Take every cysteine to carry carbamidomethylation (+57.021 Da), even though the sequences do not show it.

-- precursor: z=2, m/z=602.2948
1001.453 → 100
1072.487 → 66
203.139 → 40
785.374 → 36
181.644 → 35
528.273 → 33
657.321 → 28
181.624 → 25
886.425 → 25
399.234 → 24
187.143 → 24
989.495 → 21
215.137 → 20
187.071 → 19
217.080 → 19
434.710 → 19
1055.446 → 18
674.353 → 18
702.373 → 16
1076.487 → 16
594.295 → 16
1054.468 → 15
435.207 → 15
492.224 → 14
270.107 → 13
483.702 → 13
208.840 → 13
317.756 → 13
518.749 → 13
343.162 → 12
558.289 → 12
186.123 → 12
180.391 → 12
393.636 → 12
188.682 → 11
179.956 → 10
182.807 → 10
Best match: KGNVEEQTDAL
Certainty: 0.99
PTMs: none
Elemental formula: C49H82N14O21
Explained intensity: 58%
Cleavages seen: 8 of 10
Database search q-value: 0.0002
Protein match: Reduced viability upon starvation protein 167 (RVS167, P39743)
Protein positions: 260-270
Observed mass: 1202.575 Da
Peak annotations: 186.123 is b(2); 187.071 is internal DA; 203.139 is y(2); 217.080 is internal TD; 343.162 is internal NVE; 399.234 is b(4); 434.710 is b(8)-H2O²⁺; 435.207 is b(8)-NH3²⁺; 492.224 is b(9)-H2O²⁺; 528.273 is b(5); 657.321 is b(6); 785.374 is b(7); 886.425 is b(8); 1001.453 is b(9); 1054.468 is b(10)-H2O; 1072.487 is b(10)

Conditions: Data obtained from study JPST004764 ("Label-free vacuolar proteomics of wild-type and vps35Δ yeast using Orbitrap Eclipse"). The sample is from Saccharomyces cerevisiae. Sample details: strain: BY4741; material: isolated vacuoles; genotype: vps35 deletion; time: stationary phase. The digestion used trypsin. These are HCD spectra acquired on Orbitrap Eclipse.